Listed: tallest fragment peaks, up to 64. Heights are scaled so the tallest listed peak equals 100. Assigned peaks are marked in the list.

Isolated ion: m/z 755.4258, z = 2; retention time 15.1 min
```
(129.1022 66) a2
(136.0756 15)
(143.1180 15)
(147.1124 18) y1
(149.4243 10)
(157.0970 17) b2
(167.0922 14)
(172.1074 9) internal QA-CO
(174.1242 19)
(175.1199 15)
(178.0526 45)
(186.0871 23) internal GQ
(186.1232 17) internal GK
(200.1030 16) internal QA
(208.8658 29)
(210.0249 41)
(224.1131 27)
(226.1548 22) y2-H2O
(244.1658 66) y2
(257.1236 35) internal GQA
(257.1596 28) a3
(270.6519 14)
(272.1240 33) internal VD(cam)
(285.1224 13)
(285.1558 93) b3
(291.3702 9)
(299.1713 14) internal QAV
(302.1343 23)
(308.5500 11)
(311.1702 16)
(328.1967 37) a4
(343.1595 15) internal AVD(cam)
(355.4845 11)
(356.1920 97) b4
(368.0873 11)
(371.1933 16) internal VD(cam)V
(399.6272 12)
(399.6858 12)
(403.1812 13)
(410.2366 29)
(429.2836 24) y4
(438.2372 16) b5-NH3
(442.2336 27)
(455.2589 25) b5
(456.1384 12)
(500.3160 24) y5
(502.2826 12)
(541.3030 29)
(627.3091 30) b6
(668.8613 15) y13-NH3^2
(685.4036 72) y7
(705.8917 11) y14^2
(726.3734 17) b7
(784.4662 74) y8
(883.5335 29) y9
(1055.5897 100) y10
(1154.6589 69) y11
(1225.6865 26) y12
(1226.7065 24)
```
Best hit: VGQAVD(cam)VVGQAGKPK 90%
PTMs: carbamidomethylation on D6 | Theoretical neutral mass: 1508.8311 Da | Error: +3.9 ppm | Matched intensity: 69% | Observed mass: 1508.837 Da

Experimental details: Digest: trypsin. How were the spectra acquired? On Q Exactive HF, using HCD.